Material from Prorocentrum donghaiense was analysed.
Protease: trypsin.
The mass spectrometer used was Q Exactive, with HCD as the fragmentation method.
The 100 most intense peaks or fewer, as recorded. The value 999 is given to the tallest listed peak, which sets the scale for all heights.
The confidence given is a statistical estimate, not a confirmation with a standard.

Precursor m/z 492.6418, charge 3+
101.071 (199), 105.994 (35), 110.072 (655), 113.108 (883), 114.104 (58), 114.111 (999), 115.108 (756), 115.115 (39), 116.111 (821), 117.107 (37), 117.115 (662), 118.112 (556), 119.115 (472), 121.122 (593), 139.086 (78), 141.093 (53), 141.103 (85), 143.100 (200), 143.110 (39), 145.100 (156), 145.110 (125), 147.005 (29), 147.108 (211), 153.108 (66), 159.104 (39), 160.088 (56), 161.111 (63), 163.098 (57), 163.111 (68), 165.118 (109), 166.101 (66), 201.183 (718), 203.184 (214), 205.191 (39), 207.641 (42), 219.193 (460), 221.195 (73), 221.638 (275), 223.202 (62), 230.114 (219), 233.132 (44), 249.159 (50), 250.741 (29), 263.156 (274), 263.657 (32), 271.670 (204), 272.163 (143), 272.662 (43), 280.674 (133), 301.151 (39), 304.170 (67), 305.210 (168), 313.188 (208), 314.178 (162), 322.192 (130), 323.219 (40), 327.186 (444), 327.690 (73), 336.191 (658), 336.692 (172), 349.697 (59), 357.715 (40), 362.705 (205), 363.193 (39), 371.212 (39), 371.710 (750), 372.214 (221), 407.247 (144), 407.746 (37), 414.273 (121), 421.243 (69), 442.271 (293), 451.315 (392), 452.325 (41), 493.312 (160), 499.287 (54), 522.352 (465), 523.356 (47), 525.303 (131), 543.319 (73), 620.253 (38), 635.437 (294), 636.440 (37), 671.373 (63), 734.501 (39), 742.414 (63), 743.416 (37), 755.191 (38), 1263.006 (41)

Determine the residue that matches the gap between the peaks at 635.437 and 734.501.
The gap amounts to 99.064; the matching residue is valine (V) at residue mass 99.068.

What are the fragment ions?
imm Q = 101.071 | imm H = 110.072 | tag reporter = 113.108 | tag reporter = 114.104 | tag reporter = 114.111 | tag reporter = 115.108 | tag reporter = 115.115 | tag reporter = 116.111 | tag reporter = 117.107 | tag reporter = 117.115 | tag reporter = 118.112 | tag reporter = 119.115 | tag reporter = 121.122 | b1^2+ = 221.638 | int TQ = 230.114 | b2-18^2+ = 263.156 | b2-18^2+ isotope = 263.657 | b2^2+ = 272.163 | b2^2+ isotope = 272.662 | int TQA = 301.151 | cleaved tag = 305.210 | b3-18^2+ = 327.186 | b3-18^2+ isotope = 327.690 | b3^2+ = 336.191 | b3^2+ isotope = 336.692 | b4-18^2+ = 362.705 | b4-17^2+ = 363.193 | b4^2+ = 371.710 | b4^2+ isotope = 372.214 | a1 = 414.273 | b5^2+ = 421.243 | b1 = 442.271 | y1 = 451.315 | y2 = 522.352 | y2 isotope = 523.356 | b2-18 = 525.303 | b2 = 543.319 | y3 = 635.437 | y3 isotope = 636.440 | b3 = 671.373 | y4 = 734.501 | b4 = 742.414 | b4 isotope = 743.416

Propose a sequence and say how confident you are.
[iTRAQ8plex]-HTQAVLAK[iTRAQ8plex]
Match confidence: almost certain, 99%